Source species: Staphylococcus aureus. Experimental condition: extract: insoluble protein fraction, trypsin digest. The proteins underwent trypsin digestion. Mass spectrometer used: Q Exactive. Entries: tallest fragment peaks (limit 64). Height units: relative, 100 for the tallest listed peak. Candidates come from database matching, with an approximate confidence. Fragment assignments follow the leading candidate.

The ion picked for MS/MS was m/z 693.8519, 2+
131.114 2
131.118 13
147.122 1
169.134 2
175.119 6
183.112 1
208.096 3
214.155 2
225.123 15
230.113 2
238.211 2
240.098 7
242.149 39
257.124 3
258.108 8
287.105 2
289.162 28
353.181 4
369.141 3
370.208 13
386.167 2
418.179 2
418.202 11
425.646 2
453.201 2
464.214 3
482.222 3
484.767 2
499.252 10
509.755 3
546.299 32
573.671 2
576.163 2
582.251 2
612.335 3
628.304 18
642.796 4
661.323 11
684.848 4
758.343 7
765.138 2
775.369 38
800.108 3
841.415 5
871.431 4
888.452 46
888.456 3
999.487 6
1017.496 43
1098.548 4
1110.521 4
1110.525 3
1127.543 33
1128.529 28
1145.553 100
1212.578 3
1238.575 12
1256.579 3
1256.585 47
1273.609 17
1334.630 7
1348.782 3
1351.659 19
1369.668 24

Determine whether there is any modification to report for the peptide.
No.

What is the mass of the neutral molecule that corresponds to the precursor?
In daltons, 1385.689, from (m/z − 1.00728) × 2.

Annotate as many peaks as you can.
175.119 = y1 +R | 289.162 = y2 +N | 418.202 = y3 +E | 546.299 = y4 +K | 661.323 = y5 +D | 775.369 = y6 +N | 888.452 = y7 +L | 1017.496 = y8 +E | 1145.553 = y9 +Q | 1273.609 = y10 +Q | 242.149 = b2 +LQ | 370.208 = b3 +Q | 499.252 = b4 +E | 612.335 = b5 +L | 1098.548 = b9 | 1212.578 = b10 +N | 758.343 = y6-17 | 871.431 = y7-17 | 999.487 = y8-18 | 1127.543 = y9-18 | 1128.529 = y9-17 | 1256.585 = y10-17 | 628.304 = y10-18^2 | 225.123 = b2-17 | 353.181 = b3-17 | 482.222 = b4-17 | 214.155 = a2 | 684.848 = p-18^2 | 230.113 = int. QE-28 | 240.098 = int. QE-18 | 257.124 = int. QQ | 258.108 = int. QE | 386.167 = int. QQE

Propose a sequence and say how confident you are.
1. LQQELNDKENR (confident, 99%)

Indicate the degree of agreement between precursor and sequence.
From the calculated m/z, 693.8522, an error of -0.5 ppm follows.

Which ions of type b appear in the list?
b2, b3, b4, b5, b9 and b10.